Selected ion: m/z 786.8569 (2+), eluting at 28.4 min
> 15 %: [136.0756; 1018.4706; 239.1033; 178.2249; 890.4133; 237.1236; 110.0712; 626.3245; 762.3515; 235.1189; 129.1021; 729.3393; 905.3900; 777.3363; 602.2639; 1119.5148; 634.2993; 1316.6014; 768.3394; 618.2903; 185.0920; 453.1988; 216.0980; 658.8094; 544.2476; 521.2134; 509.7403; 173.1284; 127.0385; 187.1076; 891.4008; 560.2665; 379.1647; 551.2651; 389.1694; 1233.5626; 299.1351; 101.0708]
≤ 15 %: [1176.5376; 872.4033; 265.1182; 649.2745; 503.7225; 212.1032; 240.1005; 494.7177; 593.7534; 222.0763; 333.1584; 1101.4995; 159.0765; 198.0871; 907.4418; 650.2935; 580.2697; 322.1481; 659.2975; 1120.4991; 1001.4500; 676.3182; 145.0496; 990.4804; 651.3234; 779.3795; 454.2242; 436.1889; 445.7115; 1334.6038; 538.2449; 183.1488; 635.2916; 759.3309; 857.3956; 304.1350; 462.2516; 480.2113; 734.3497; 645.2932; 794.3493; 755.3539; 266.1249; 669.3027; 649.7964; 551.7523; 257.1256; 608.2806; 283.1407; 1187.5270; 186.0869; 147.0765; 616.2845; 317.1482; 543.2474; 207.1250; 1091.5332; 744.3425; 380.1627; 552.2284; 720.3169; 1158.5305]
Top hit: LPGGHGDQQQTGGTYG
P(correct): 0.99
Modifications: none | Molecular formula: C65H97N21O25 | Calculated monoisotopic mass: 1571.6964 Da | Explained intensity: 45% | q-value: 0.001 | Stretches of unproven order: L1-H5, G6-D7, Y15-G16
Ion assignments: 239.1033 [y2] | 462.2516 [b5] | 634.2993 [b7] | 762.3515 [b8] | 890.4133 [b9] | 445.7115 [b9(2+)] | 1018.4706 [b10] | 509.7403 [b10(2+)] | 1119.5148 [b11] | 560.2665 [b11(2+)] | 1176.5376 [b12] | 1233.5626 [b13] | 1334.6038 [b14] | 379.1647 [y4-H2O] | 436.1889 [y5-H2O] | 616.2845 [b7-H2O] | 744.3425 [b8-H2O] | 872.4033 [b9-H2O] | 1001.4500 [b10-NH3] | 1101.4995 [b11-H2O] | 551.2651 [b11-H2O(2+)] | 551.7523 [b11-NH3(2+)] | 1158.5305 [b12-H2O] | 580.2697 [b12-NH3(2+)] | 608.2806 [b13-H2O(2+)] | 1316.6014 [b14-H2O] | 658.8094 [b14-H2O(2+)] | 659.2975 [b14-NH3(2+)] | 183.1488 [a2] | 990.4804 [a10] | 198.0871 [TGG-H2O internal] | 212.1032 [PGG internal] | 216.0980 [TGG internal] | 317.1482 [TGGT internal] | 521.2134 [PGGHGD internal] | 101.0708 [imm(Q)] | 110.0712 [imm(H)] | 136.0756 [imm(Y)]

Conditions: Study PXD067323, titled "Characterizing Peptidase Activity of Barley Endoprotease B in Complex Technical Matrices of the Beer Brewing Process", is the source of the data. Species in the dataset: Hordeum vulgare subsp. vulgare and Komagataella phaffii. Sample preparation did not include digestion with a protease. The fragmentation method was HCD, and the measurements were made on Orbitrap Fusion Lumos.